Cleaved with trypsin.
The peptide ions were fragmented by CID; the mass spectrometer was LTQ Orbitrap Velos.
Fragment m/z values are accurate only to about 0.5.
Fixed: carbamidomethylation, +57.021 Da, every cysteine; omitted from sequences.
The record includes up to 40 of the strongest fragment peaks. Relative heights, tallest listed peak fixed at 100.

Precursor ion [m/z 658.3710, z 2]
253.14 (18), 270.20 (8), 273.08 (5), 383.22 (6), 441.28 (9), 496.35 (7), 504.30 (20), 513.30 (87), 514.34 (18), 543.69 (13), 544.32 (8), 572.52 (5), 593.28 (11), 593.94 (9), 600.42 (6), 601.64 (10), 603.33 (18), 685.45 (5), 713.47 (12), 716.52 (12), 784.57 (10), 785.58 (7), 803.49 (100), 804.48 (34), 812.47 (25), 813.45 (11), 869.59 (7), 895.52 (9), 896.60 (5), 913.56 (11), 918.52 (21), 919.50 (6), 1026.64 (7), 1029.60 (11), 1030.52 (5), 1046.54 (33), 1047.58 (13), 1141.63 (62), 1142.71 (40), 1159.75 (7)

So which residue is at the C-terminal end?
R, arginine.

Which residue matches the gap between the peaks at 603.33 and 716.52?
Between the peaks lies a gap of 113.19, matching leucine or isoleucine (L/I), for which the residue mass is 113.08.

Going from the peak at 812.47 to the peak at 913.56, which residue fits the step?
gap=101.09; residue=threonine (T); residue mass=101.05

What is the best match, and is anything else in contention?
#1 LRQDSLVTIDR, high

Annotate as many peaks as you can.
y4+ = 504.30 | y5+ = 603.33 | y6+ = 716.52 | y7+ = 803.49 | y8+ = 918.52 | y9+ = 1046.54 | b2+ = 270.20 | b4+ = 513.30 | b5+ = 600.42 | b6+ = 713.47 | b7+ = 812.47 | b8+ = 913.56 | b9+ = 1026.64 | b10+ = 1141.63 | y2-NH3+ = 273.08 | y9-NH3+ = 1029.60 | b2-NH3+ = 253.14 | b4-NH3+ = 496.35 | b8-H2O+ = 895.52 | a6+ = 685.45 | b4+ isotope = 514.34 | y7+ isotope = 804.48 | b7+ isotope = 813.45 | y8+ isotope = 919.50 | y9-NH3+ isotope = 1030.52 | y9+ isotope = 1047.58 | b10+ isotope = 1142.71

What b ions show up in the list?
b2, b4, b5, b6, b7, b8, b9 and b10.

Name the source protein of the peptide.
DJ-1/PfpI domain-containing protein (mhp127, Q601S4, Mesomycoplasma hyopneumoniae), residues 131 to 141.